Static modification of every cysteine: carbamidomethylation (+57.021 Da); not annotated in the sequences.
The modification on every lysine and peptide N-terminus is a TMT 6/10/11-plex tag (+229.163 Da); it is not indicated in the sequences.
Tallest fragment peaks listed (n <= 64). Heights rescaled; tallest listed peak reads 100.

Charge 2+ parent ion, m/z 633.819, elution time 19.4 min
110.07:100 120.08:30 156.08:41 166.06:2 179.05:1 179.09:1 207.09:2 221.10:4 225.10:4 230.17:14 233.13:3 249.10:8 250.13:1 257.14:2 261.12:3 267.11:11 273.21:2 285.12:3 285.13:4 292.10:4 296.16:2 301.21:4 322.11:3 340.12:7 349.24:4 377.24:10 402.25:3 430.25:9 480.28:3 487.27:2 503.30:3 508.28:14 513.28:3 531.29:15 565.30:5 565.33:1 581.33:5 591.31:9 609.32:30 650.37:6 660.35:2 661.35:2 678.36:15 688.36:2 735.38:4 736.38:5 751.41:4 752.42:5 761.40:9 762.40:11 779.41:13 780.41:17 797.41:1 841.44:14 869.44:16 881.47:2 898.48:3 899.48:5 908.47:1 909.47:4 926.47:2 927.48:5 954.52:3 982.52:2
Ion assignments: 110.07: imm H, 120.08: imm F, 156.08: y1, 230.17: tag ion, 233.13: int PY-28, 261.12: int PY, 267.11: y2-18, 285.12: y2, 349.24: a1, 377.24: b1, 480.28: a2, 508.28: b2, 581.33: a3, 591.31: b3-18, 609.32: b3, 688.36: b4-18, 841.44: a5, 869.44: b5, 954.52: a6, 982.52: b6
ID: FMTPYIEH
Reliability: very strong, 99%
Modifications: only the fixed ones | Chemical formula: C57[13C]4H88N11[15N]O15S | Calculated mass: 1265.6317 Da | Share of listed intensity explained: 60% | Bond coverage: 6 of 7 | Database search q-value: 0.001 | Observed mass: 1265.623 Da | Peptide ends: one end was not made by the enzyme | Residues whose order the peaks leave open: P4-Y5

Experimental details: Proteins were digested with trypsin. Tandem mass spectra were obtained by HCD.